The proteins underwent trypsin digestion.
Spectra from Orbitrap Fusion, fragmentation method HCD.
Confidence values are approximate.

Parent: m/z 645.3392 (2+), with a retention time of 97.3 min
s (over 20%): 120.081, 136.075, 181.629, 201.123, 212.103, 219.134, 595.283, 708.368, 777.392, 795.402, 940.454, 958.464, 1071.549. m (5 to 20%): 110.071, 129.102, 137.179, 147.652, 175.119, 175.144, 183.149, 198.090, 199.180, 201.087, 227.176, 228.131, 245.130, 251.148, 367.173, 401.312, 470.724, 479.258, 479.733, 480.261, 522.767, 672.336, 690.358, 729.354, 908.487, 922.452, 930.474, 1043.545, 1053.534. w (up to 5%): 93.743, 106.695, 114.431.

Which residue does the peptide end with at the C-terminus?
Serine, S.

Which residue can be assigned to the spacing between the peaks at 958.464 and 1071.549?
The gap is 113.085, which matches leucine or isoleucine (L/I), residue mass 113.084.

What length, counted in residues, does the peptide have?
Peptide length = 11 residues.

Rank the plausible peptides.
TQHLDLSYLLS, 99%

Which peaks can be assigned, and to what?
110.071: imm(H) | 136.075: imm(Y) | 199.180: internal-LL-CO | 201.123: y2-H2O | 212.103: b2-H2O | 219.134: y2 | 227.176: internal-LL | 251.148: internal-HL | 367.173: b3 | 479.258: internal-HLDL | 479.733: b8²⁺ | 480.261: b4 | 595.283: b5 | 690.358: b6-H2O | 708.368: b6 | 777.392: b7-H2O | 795.402: b7 | 930.474: a8 | 940.454: b8-H2O | 958.464: b8 | 1053.534: b9-H2O | 1071.549: b9